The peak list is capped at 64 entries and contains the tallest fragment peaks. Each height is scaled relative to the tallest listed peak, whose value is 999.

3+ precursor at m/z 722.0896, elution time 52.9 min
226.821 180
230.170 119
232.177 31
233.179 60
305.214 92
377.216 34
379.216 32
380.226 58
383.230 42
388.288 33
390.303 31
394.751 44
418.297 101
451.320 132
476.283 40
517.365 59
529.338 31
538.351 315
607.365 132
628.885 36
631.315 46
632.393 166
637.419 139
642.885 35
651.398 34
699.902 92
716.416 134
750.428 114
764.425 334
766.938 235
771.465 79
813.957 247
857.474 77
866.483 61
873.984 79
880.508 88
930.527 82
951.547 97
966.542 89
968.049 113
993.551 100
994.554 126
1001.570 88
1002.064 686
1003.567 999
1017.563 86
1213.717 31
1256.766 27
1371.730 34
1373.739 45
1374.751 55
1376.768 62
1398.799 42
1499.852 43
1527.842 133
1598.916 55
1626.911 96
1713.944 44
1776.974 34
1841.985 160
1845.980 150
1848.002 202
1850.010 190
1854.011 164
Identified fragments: 451.320 [y1 +K[TMTpro]] | 538.351 [y2 +S] | 637.419 [y3 +V] | 880.508 [y5 +NE] | 951.547 [y6 +A] | 1376.768 [y10] | 766.938 [y11++ +R] | 873.984 [y13++ +VD] | 418.297 [b1 +[TMTpro]-L] | 517.365 [b2 +V] | 632.393 [b3 +D] | 394.751 [b4++ +R] | 1213.717 [b8] | 607.365 [b8++] | 642.885 [b9++ +A] | 1398.799 [b10 +N] | 699.902 [b10++] | 1527.842 [b11 +E] | 764.425 [b11++] | 1626.911 [b12 +V] | 813.957 [b12++] | 1713.944 [b13 +S] | 857.474 [b13++] | 771.465 [b4-NH3] | 390.303 [a1] | 1499.852 [a11] | 1598.916 [a12] | 716.416 [precursor-NH3+++] | 305.214 [tag ion]
First choice: [TMTpro]-LVDRPTVQANEVSK[TMTpro] 0.99
PTMs: a TMTpro tag on the N-terminus and a TMTpro tag on K14
Chemical formula: C82[13C]14H164N22[15N]4O29
Theoretical neutral mass: 2163.2509 Da
Bond coverage: 10 of 13
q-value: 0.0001

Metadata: Cleaved with trypsin. The mass spectrometer was Orbitrap Fusion Lumos.